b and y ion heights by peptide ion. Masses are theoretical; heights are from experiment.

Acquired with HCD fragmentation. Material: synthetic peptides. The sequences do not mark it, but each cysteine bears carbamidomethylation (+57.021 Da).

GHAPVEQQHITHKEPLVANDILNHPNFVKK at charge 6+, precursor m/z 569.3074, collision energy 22
147.113 = 1.6 "y(1)";
195.088 = 6.0 "b(2)";
266.125 = 6.3 "b(3)";
275.208 = 1.0 "y(2)";
366.214 = 2.7 "y(9)+++";
366.724 = 1.8 "y(6)++";
374.276 = 0.3 "y(3)";
403.908 = 3.9 "y(10)+++";
435.253 = 3.1 "y(7)++";
442.251 = 1.2 "y(11)+++";
462.246 = 3.0 "b(5)";
480.265 = 4.1 "y(12)+++";
488.588 = 1.1 "b(13)+++";
492.275 = 13.4 "y(8)++";
503.944 = 2.6 "y(13)+++";
531.602 = 3.0 "b(14)+++";
536.967 = 0.5 "y(14)+++";
548.817 = 100.0 "y(9)++";
563.953 = 5.1 "b(15)+++";
599.802 = 0.3 "b(11)++";
601.648 = 7.5 "b(16)+++";
605.359 = 18.9 "y(10)++";
607.012 = 0.9 "y(16)+++";
634.671 = 15.3 "b(17)+++";
658.350 = 13.0 "b(18)+++";
662.872 = 16.7 "y(11)++";
696.364 = 3.2 "b(19)+++";
719.894 = 12.0 "y(12)++";
732.440 = 3.2 "y(6)";
734.707 = 34.8 "b(20)+++";
755.412 = 3.5 "y(13)++";
772.401 = 2.0 "b(21)+++";
796.900 = 1.0 "b(14)++";
804.946 = 0.6 "y(14)++";
855.475 = 0.5 "y(22)+++";
869.499 = 0.7 "y(7)";
951.503 = 0.5 "b(17)++"

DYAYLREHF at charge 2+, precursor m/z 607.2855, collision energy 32
166.086 = 11.4 "y(1)";
279.098 = 67.9 "b(2)";
303.145 = 11.9 "y(2)";
350.135 = 36.6 "b(3)";
432.188 = 3.0 "y(3)";
432.722 = 17.2 "y(6)++";
468.240 = 28.9 "y(7)++";
513.198 = 3.6 "b(4)";
524.746 = 11.7 "b(8)++";
549.772 = 17.7 "y(8)++";
588.289 = 22.0 "y(4)";
701.373 = 50.6 "y(5)";
782.383 = 8.0 "b(6)";
864.436 = 86.0 "y(6)";
911.426 = 22.3 "b(7)";
935.473 = 100.0 "y(7)";
1048.485 = 7.8 "b(8)"

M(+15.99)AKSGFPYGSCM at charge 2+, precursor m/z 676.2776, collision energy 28
150.058 = 8.8 "y(1)";
219.080 = 10.2 "b(2)";
310.089 = 100.0 "y(2)";
319.652 = 1.3 "b(6)++";
347.175 = 6.5 "b(3)";
368.178 = 25.0 "b(7)++";
397.121 = 13.4 "y(3)";
434.207 = 3.8 "b(4)";
449.710 = 7.6 "b(8)++";
454.142 = 9.0 "y(4)";
478.221 = 15.9 "b(9)++";
491.228 = 5.5 "b(5)";
521.737 = 7.3 "b(10)++";
617.206 = 6.6 "y(5)";
638.297 = 72.3 "b(6)";
714.259 = 63.8 "y(6)";
735.349 = 4.4 "b(7)";
861.327 = 4.3 "y(7)";
898.413 = 22.9 "b(8)";
955.434 = 11.6 "b(9)";
1042.466 = 18.6 "b(10)";
1133.475 = 4.5 "y(10)";
1202.497 = 3.1 "b(11)";
1204.513 = 1.2 "y(11)"